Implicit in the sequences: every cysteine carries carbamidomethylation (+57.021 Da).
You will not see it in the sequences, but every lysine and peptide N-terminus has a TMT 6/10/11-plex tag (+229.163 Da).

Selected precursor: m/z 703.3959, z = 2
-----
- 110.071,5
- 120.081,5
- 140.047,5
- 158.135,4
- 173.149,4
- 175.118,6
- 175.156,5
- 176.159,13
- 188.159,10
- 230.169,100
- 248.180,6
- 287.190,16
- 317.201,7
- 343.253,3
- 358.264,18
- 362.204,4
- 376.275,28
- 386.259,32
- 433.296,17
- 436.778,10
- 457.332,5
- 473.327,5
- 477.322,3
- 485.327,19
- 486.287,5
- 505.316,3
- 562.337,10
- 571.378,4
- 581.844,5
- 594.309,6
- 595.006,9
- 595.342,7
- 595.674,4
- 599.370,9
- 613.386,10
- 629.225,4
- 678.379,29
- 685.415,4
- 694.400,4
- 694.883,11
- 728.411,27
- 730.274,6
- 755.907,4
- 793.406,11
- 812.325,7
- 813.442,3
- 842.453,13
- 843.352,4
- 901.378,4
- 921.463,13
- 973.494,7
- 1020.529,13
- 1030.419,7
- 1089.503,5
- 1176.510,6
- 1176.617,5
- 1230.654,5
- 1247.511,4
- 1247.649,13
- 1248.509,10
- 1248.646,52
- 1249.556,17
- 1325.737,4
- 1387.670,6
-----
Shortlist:
* GVVQDNMGK (99%)
Modified residues: only the fixed ones
Chemical formula: C54[13C]8H106N14[15N]2O18S
Monoisotopic mass: 1404.7801 Da
Explained intensity: 53%
Residues the ladder does not order: none
Peak assignments: 230.169 cleaved tag, 287.190 b1, 358.264 a2, 376.275 y1, 386.259 b2, 433.296 y2, 457.332 a3, 485.327 b3, 613.386 b4, 678.379 y4, 694.883 prec-NH3^2, 728.411 b5, 793.406 y5, 842.453 b6, 921.463 y6, 973.494 b7, 1020.529 y7

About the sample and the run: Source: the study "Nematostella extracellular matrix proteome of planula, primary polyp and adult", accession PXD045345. The sample originates from Nematostella vectensis. The sample: material: decellularized mesoglea (extracellular matrix). Proteolysis was carried out with trypsin. Run on Q Exactive.